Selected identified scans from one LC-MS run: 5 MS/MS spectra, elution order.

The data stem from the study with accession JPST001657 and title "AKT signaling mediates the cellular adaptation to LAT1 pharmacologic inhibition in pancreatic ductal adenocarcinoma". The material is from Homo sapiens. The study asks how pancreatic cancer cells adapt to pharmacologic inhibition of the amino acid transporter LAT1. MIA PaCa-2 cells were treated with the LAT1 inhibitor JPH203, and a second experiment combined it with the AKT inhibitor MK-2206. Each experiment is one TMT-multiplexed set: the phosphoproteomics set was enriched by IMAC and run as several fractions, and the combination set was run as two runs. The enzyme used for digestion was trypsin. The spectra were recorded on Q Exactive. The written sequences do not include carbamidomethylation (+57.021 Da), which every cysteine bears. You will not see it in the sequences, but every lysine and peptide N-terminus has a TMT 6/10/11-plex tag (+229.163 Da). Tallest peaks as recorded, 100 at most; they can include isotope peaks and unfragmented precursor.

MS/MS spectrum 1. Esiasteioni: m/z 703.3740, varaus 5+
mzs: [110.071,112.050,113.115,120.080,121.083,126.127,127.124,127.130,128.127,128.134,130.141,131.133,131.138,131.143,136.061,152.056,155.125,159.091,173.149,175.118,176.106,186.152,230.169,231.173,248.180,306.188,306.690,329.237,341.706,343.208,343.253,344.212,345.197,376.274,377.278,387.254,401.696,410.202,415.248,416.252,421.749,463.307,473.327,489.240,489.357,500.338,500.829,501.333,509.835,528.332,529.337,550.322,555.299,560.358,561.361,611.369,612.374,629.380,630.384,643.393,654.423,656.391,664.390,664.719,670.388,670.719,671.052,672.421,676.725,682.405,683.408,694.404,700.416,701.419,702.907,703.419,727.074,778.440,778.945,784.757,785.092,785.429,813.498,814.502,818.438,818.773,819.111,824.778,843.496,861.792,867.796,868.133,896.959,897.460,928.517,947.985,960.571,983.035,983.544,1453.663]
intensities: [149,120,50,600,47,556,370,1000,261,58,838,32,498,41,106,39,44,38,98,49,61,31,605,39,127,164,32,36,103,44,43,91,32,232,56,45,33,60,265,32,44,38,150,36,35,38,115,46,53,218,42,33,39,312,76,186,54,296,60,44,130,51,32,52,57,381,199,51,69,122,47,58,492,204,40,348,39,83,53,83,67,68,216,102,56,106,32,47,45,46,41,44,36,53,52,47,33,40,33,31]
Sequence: NALTALFTSSGRPPSQPNTQDKT(+79.97)PSK via the M+2 peak, 95%
Labelled peaks: immonium F (120.080), immonium F M+1 (121.083), reporter (126.127), reporter (127.124), reporter (127.130), reporter (128.127), reporter (128.134), reporter (130.141), reporter (131.133), reporter (131.138), reporter (131.143), tag ion (230.169), tag ion M+1 (231.173), b(1) (344.212), y(1) (376.274), y(1) M+1 (377.278), a(2) (387.254), int PPSQ (410.202), b(2) (415.248), b(2) M+1 (416.252), y(2) (463.307), a(3) (500.338), y(5)-H3PO4++ (500.829), y(5)-H3PO4++ M+1 (501.333), b(3) (528.332), b(3) M+1 (529.337), y(3) (560.358), y(3) M+1 (561.361), b(4)-H2O (611.369), b(4)-H2O M+1 (612.374), b(4) (629.380), b(4) M+1 (630.384), y(4)-H3PO4 (643.393), a(5) (672.421), b(5)-H2O (682.405), b(5)-H2O M+1 (683.408), b(5) (700.416), b(5) M+1 (701.419), y(10)-H3PO4++ (778.440), y(10)-H3PO4++ M+1 (778.945), b(6) (813.498), b(6) M+1 (814.502), b(7) (960.571), y(14)-H3PO4++ (983.035), y(14)-H3PO4++ M+1 (983.544)

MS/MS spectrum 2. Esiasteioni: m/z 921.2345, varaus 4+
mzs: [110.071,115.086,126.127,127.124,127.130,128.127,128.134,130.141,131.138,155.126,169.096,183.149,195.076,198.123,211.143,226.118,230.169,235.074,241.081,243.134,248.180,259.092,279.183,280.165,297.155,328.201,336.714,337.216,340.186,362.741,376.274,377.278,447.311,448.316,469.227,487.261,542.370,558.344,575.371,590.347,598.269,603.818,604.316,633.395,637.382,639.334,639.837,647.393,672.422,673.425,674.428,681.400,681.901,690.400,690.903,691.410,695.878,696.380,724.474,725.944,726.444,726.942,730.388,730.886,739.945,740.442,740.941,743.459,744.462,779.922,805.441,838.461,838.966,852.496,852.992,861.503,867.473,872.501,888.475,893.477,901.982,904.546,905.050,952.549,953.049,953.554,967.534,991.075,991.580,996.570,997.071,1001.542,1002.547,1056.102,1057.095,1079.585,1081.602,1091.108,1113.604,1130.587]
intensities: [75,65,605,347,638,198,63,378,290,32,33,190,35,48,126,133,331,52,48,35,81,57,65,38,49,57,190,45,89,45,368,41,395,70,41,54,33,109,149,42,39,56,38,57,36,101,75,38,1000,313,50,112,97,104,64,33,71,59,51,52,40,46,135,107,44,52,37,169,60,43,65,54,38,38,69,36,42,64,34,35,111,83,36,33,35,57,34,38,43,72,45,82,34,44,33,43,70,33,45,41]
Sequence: RRLS(+79.97)AQGQAISVVGSLSSM(+15.99)SPLEEEAPQAK via the M+1 peak, 99%
Labelled peaks: reporter (126.127), reporter (127.124), reporter (127.130), reporter (128.127), reporter (128.134), reporter (130.141), reporter (131.138), int AP (169.096), int PL-CO (183.149), int PQ-CO (198.123), int PL (211.143), int PQ (226.118), tag ion (230.169), int SM(+15.99) (235.074), int EE-H2O (241.081), int LE (243.134), int EE (259.092), int APQ (297.155), y(4)-NH3++ (328.201), y(4)++ (336.714), y(4)++ M+1 (337.216), int PLE (340.186), b(4)-H3PO4++ (362.741), y(1) (376.274), y(1) M+1 (377.278), y(2) (447.311), y(2) M+1 (448.316), int PLEE (469.227), b(2) (542.370), y(3)-NH3 (558.344), y(3) (575.371), b(9)-H3PO4++ (590.347), int PLEEE (598.269), b(8)++ (603.818), b(8)++ M+1 (604.316), b(9)++ (639.334), b(9)++ M+1 (639.837), y(4) (672.422), y(4) M+1 (673.425), y(4) M+2 (674.428), b(11)-H3PO4++ (690.400), b(11)-H3PO4++ M+1 (690.903), b(11)-H3PO4++ M+2 (691.410), b(10)++ (695.878), b(10)++ M+1 (696.380), b(4)-H3PO4 (724.474), b(11)-H2O++ (730.388), b(11)-H2O++ M+1 (730.886), b(12)-H3PO4++ (739.945), b(12)-H3PO4++ M+1 (740.442), b(12)-H3PO4++ M+2 (740.941), y(5) (743.459), y(5) M+1 (744.462), b(12)-H2O++ (779.922), b(13)++ (838.461), b(13)++ M+1 (838.966), b(15)-H3PO4++ (861.503), y(6) (872.501), b(15)-NH3++ (901.982), y(7) (1001.542), y(7) M+1 (1002.547), y(8) (1130.587)

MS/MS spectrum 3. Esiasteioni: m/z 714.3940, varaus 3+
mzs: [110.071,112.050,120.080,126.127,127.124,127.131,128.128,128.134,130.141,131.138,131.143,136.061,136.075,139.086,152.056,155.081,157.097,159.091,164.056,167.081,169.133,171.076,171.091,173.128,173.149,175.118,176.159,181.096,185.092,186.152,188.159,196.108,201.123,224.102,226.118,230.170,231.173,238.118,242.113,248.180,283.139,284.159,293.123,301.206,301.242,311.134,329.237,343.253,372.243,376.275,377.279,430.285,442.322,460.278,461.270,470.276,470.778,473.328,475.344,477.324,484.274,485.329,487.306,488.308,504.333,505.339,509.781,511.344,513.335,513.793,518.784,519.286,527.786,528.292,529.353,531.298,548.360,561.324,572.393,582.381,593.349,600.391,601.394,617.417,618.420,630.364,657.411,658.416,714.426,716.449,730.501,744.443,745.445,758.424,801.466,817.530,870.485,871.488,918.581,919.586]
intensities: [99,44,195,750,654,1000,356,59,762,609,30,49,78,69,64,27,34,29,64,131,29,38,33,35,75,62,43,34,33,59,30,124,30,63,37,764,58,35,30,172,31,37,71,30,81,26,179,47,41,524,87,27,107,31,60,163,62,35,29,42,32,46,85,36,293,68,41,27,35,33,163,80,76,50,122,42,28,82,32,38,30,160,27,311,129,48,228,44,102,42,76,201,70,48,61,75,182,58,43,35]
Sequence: VLSAGSGS(+79.97)PSATSILQK, 95%
Labelled peaks: reporter (126.127), reporter (127.124), reporter (127.131), reporter (128.128), reporter (128.134), reporter (130.141), reporter (131.138), reporter (131.143), tag ion (230.170), tag ion M+1 (231.173), a(1) (301.242), b(1) (329.237), y(1) (376.275), y(1) M+1 (377.279), b(2) (442.322), y(2)-NH3 (487.306), y(2)-NH3 M+1 (488.308), y(2) (504.333), y(2) M+1 (505.339), b(3)-H2O (511.344), b(3) (529.353), a(4) (572.393), b(4)-H2O (582.381), b(4) (600.391), b(4) M+1 (601.394), y(3) (617.417), y(3) M+1 (618.420), b(5) (657.411), b(5) M+1 (658.416), a(6) (716.449), y(4) (730.501), b(6) (744.443), b(6) M+1 (745.445), b(7) (801.466), y(5) (817.530), b(8)-H3PO4 (870.485), b(8)-H3PO4 M+1 (871.488), y(6) (918.581), y(6) M+1 (919.586)

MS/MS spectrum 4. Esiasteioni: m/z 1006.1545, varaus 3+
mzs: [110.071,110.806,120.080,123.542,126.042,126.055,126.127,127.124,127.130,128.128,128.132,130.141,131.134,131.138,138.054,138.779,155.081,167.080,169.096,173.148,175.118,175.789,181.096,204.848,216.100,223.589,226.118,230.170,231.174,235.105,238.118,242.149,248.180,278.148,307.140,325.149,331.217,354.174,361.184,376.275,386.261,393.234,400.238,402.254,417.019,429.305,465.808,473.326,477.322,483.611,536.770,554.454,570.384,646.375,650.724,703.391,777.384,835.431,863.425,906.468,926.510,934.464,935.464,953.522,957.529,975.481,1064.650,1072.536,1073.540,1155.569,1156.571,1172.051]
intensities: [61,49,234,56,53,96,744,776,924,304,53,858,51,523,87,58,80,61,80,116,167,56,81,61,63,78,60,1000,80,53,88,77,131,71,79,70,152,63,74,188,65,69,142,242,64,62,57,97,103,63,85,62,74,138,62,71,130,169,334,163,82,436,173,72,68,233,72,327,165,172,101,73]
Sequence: TAPFGCAPGTSFLQVT(+79.97)PPTSQNTTAR, 85%
Labelled peaks: immonium F (120.080), reporter (126.127), reporter (127.124), reporter (127.130), reporter (128.128), reporter (128.132), reporter (130.141), reporter (131.134), reporter (131.138), y(1) (175.118), int APG (226.118), tag ion (230.170), tag ion M+1 (231.174), b(1) (331.217), b(2) (402.254), y(10)++ (536.770), b(4) (646.375), b(5) (703.391), y(7) (777.384), a(6) (835.431), b(6) (863.425), a(7) (906.468), b(7) (934.464), b(7) M+1 (935.464), y(9) (975.481), y(10) (1072.536), y(10) M+1 (1073.540), y(11)-H3PO4 (1155.569), y(11)-H3PO4 M+1 (1156.571)

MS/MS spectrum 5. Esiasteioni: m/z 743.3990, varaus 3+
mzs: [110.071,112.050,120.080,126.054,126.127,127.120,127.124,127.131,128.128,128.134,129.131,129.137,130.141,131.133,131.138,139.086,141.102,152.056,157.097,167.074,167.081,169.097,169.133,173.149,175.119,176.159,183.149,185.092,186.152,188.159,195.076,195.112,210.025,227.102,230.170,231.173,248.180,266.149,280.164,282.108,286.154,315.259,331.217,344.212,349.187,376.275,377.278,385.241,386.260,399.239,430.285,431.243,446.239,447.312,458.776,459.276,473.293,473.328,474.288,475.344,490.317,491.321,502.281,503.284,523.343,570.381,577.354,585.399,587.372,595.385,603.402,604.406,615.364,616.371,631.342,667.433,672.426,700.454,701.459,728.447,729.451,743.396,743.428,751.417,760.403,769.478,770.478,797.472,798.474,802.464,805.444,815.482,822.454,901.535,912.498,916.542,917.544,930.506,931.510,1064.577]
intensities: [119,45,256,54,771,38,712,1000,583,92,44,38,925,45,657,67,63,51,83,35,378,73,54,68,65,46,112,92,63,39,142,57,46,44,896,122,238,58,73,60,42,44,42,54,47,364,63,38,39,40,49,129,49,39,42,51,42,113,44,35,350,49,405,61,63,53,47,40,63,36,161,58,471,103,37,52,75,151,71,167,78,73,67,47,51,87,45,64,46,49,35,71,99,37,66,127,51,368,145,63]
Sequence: NSAILSDPSVFS(+79.97)PLNK via the M+1 peak, 99%
Labelled peaks: immonium F (120.080), reporter (126.127), reporter (127.120), reporter (127.124), reporter (127.131), reporter (128.128), reporter (128.134), reporter (129.131), reporter (129.137), reporter (130.141), reporter (131.133), reporter (131.138), int PS-CO (157.097), int PS-H2O (167.081), int PS (185.092), tag ion (230.170), tag ion M+1 (231.173), b(1) (344.212), y(1) (376.275), y(1) M+1 (377.278), y(5)-H3PO4++ (385.241), b(2) (431.243), y(6)-H3PO4++ (458.776), y(6)-H3PO4++ M+1 (459.276), y(2)-NH3 (473.293), a(3) (474.288), y(2) (490.317), y(2) M+1 (491.321), b(3) (502.281), b(3) M+1 (503.284), a(4) (587.372), y(3) (603.402), y(3) M+1 (604.406), b(4) (615.364), b(4) M+1 (616.371), y(4) (700.454), y(4) M+1 (701.459), b(5) (728.447), b(5) M+1 (729.451), y(5)-H3PO4 (769.478), y(5)-H3PO4 M+1 (770.478), b(6)-H2O (797.472), b(6)-H2O M+1 (798.474), b(6) (815.482), b(7)-H2O (912.498), y(6)-H3PO4 (916.542), y(6)-H3PO4 M+1 (917.544), b(7) (930.506), b(7) M+1 (931.510)